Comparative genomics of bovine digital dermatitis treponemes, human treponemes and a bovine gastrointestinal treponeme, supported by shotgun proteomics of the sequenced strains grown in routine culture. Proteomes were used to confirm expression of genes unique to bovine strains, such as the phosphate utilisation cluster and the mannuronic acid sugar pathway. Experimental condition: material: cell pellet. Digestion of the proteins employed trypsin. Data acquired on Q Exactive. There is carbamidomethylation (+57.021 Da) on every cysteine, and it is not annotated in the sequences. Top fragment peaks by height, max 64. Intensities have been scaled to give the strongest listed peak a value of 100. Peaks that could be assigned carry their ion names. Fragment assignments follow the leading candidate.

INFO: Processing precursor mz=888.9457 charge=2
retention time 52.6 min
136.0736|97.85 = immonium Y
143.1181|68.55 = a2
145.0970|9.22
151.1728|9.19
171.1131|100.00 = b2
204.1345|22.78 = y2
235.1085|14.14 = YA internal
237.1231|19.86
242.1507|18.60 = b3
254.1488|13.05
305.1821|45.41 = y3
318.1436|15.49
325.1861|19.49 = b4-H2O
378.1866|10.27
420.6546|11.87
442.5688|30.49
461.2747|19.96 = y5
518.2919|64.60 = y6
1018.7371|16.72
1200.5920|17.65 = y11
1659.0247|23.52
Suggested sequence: AVATYAYYDQIGGVTGK
Assignment confidence: 90%
Modifications: none
Elemental formula: C81H121N19O26
Protein: Extracellular solute-binding protein (HMPREF9195_01649, A0AA87TEN7)
Location: 294-310
Measured neutral mass: 1775.877 Da
Stretches of unproven order: A1-V2, T4-A6, Y7-I11, G13-V14, G16-K17